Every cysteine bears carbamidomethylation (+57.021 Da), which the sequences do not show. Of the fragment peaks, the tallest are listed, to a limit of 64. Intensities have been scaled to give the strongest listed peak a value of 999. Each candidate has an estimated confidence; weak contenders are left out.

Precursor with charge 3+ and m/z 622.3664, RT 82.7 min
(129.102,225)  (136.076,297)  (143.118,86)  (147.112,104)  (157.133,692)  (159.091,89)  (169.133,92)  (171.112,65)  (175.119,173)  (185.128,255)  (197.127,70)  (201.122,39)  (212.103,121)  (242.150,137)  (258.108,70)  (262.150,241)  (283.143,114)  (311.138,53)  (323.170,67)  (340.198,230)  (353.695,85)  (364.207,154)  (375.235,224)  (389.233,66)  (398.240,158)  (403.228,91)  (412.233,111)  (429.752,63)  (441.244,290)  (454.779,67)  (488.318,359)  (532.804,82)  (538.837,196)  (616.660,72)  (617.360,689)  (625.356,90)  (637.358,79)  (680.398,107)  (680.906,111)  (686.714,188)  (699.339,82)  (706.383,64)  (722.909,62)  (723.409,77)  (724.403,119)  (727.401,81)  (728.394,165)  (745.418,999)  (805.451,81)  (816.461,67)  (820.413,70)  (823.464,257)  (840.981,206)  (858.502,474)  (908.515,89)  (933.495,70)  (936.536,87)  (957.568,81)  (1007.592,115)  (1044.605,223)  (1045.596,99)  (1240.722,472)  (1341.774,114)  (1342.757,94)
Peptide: ALPNKTPVSVLQELLSR
Confidence in the match: 99%
Runners-up: n/a
Molecular formula: C83H145N23O25
Calculated monoisotopic mass: 1864.0782 Da
Error: -0.4 ppm
Measured neutral mass: 1864.077 Da
Annotation:
| m/z | ion |
|---|---|
| 157.133 | a2 |
| 169.133 | internal-PV-CO |
| 175.119 | y1 |
| 185.128 | b2 |
| 197.127 | internal-PV |
| 201.122 | internal-LS |
| 212.103 | internal-PN |
| 242.150 | internal-LQ |
| 258.108 | internal-QE |
| 262.150 | y2 |
| 340.198 | internal-PNK |
| 364.207 | y6-H2O++ |
| 375.235 | y3 |
| 429.752 | y7++ |
| 441.244 | internal-PNKT |
| 488.318 | y4 |
| 617.360 | y5 |
| 625.356 | b6 |
| 727.401 | y6-H2O |
| 728.394 | y6-NH3 |
| 745.418 | y6 |
| 840.981 | y15++ |
| 858.502 | y7 |
| 908.515 | b9 |
| 957.568 | y8 |
| 1007.592 | b10 |
| 1044.605 | y9 |
| 1240.722 | y11 |
| 1341.774 | y12 |

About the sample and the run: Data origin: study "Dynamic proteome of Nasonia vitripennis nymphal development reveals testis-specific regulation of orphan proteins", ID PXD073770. Biological source: Nasonia vitripennis. Protein cleavage by trypsin. Which instrument? Q Exactive HF.